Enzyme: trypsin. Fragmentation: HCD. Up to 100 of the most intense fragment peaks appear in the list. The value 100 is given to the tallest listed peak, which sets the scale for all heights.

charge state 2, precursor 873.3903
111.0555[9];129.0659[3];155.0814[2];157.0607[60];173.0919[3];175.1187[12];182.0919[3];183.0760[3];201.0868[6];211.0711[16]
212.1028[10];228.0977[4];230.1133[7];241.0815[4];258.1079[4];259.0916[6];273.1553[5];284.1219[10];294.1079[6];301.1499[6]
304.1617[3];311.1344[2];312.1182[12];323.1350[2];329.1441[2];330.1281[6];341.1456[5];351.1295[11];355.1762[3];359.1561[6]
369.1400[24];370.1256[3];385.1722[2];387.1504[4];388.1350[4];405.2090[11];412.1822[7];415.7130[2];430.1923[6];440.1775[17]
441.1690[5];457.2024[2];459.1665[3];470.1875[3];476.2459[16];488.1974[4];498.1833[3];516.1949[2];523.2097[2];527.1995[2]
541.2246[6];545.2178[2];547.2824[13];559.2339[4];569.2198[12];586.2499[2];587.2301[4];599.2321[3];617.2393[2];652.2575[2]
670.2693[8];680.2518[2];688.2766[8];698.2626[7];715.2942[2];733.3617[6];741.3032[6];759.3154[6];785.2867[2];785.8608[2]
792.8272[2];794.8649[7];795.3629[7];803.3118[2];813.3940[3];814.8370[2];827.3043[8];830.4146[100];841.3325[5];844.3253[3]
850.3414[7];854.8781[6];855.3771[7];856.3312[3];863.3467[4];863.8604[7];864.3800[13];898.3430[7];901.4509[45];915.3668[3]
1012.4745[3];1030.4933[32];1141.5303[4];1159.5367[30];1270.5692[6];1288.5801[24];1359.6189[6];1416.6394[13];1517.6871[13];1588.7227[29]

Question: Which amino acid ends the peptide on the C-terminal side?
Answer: Arginine [R].

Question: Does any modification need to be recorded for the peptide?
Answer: Yes, namely acetylation on the N-terminus.

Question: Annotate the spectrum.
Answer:
mz,ion
129.0659,internal GA
155.0814,internal AT-18
173.0919,internal AT
175.1187,y1
201.0868,a2
211.0711,b2-18
212.1028,internal ATG-18
230.1133,internal ATG
241.0815,internal EE-18
258.1079,internal GAE
259.0916,internal EE
301.1499,internal ATGA
304.1617,y2
312.1182,b3-18
330.1281,b3
355.1762,internal APW
359.1561,a4
369.1400,b4-18
370.1256,internal EEE-18
387.1504,b4
388.1350,internal EEE
405.2090,y3
440.1775,b5-18
476.2459,y4
547.2824,y5
559.2339,a6
569.2198,b6-18
587.2301,b6
698.2626,b7-18
733.3617,y6
785.8608,y15-18^2
794.8649,y15^2
795.3629,y15^2 M+1
813.3940,y7-17
827.3043,b8-18
830.4146,y7
864.3800,precursor-18^2
898.3430,b9-18
901.4509,y8
1012.4745,y9-18
1030.4933,y9
1141.5303,y10-18
1159.5367,y10
1270.5692,y11-18
1288.5801,y11
1359.6189,y12
1416.6394,y13
1517.6871,y14
1588.7227,y15

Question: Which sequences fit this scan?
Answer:
#1 [+42.0106]-DATGAEEEAPWAATER	probable, 90%

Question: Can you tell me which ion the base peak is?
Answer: Peak m/z 830.4146 -> y7: the last 7 residues (PWAATER), charge 1+.

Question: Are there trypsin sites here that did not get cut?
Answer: None present.

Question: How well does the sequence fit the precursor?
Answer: Taking 873.3843 as the calculated m/z, the error equals +6.9 ppm.

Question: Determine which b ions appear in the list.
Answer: b3, b4 and b6.